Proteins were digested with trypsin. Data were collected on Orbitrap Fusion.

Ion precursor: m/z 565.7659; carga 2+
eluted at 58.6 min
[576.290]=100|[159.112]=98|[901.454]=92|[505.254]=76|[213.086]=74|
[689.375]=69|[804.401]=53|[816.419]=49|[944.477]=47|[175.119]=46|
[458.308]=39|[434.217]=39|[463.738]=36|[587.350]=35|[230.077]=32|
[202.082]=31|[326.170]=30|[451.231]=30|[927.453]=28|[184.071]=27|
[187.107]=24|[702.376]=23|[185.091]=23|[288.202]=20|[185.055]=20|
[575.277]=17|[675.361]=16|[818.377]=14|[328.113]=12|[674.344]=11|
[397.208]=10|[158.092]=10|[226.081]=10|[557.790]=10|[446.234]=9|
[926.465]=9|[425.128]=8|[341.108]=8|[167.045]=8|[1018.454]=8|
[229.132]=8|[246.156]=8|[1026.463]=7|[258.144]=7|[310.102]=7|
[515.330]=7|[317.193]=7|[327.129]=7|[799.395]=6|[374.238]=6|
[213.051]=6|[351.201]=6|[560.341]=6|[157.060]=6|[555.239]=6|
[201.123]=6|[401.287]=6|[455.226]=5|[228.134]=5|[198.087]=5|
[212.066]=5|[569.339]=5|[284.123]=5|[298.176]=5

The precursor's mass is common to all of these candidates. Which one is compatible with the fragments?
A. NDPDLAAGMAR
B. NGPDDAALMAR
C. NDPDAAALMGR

NDPDLAAGMAR, listed as A. Looking at matched b and y ions, we get 12 for A, 2 for B and 7 for C.

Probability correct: 0.99
Annotated peaks: y1-NH3 at 158.092 | y1 at 175.119 | int(DP-CO) at 185.091 | a2 at 202.082 | b2-H2O at 212.066 | b2-NH3 at 213.051 | int(DP) at 213.086 | y2-NH3 at 229.132 | b2 at 230.077 | y2 at 246.156 | b3-NH3 at 310.102 | int(PDL) at 326.170 | b3 at 327.129 | int(DPD) at 328.113 | int(PDLA) at 397.208 | b4-NH3 at 425.128 | y4 at 434.217 | y9++ at 451.231 | y5 at 505.254 | b5 at 555.239 | y6 at 576.290 | y7 at 689.375 | y8 at 804.401 | y9 at 901.454